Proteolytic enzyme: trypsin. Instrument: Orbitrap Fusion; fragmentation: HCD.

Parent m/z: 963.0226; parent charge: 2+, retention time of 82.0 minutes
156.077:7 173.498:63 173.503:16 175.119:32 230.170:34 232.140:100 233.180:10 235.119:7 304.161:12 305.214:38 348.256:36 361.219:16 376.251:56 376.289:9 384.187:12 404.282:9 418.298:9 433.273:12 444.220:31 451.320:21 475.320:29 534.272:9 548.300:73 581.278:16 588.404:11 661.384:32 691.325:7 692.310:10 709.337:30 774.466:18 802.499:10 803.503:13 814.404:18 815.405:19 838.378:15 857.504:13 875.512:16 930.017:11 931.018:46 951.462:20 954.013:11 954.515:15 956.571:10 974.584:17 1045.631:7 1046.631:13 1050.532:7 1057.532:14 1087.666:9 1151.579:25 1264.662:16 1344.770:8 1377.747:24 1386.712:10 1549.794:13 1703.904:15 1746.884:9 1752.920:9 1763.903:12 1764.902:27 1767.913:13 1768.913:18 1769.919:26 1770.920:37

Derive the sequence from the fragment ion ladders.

The 2+ precursor ion, m/z 963.0226, has neutral mass 1924.031 Da.

y-ion ladder, read starting at the C-terminus, from H2O plus a proton (19.018):
y1 175.119: +156.101 = R
y2 232.140: +57.021 = G
y4 444.220: +212.080 = perhaps D + P (order unknown)
y5 581.278: +137.058 = H
y6 709.337: +128.059 = Q
y7 838.378: +129.041 = E
y8 951.462: +113.084 = L/I
y9 1050.532: +99.070 = V
y10 1151.579: +101.047 = T
y11 1264.662: +113.083 = L/I
y12 1377.747: +113.085 = L/I
y14 1549.794: +172.047 = perhaps D + G (order unknown)
Last y ion to whole peptide (MH+): 375.24 = A with the terminal +304.21

We read the b series from the N-terminus, starting from a proton (1.007):
b1 376.251: +375.244 = A with the terminal +304.21
b2 433.273: +57.022 = G
b3 548.300: +115.027 = D
b4 661.384: +113.084 = L/I
b5 774.466: +113.082 = L/I
b6 875.512: +101.046 = T
b7 974.584: +99.072 = V
b8 1087.666: +113.082 = L/I
b10 1344.770: +257.104 = perhaps A + W, or E + Q (order unknown)

These singly charged ions give only part of the sequence: (+304.21)-AGDLLTVLEQH[212.080]GR. Leu and Ile weigh the same, so both are written L.

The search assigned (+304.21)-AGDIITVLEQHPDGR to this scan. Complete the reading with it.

212.080: PD, 212.080 by calculation
Whole peptide: calculated 1924.034 Da, measured 1924.031.

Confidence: 99%
What each peak is:
y1: 175.119
y2: 232.140
internal HP: 235.119
intact tag: 305.214
a1: 348.256
b1: 376.251
b2: 433.273
y4: 444.220
b3: 548.300
y5: 581.278
b4: 661.384
y6-18: 691.325
y6-17: 692.310
y6: 709.337
b5: 774.466
y7: 838.378
b6-18: 857.504
b6: 875.512
y8: 951.462
precursor-18(2+): 954.013
precursor-17(2+): 954.515
b7-18: 956.571
b7: 974.584
y9: 1050.532
b8: 1087.666
y10: 1151.579
y11: 1264.662
b10: 1344.770
y12: 1377.747
y14: 1549.794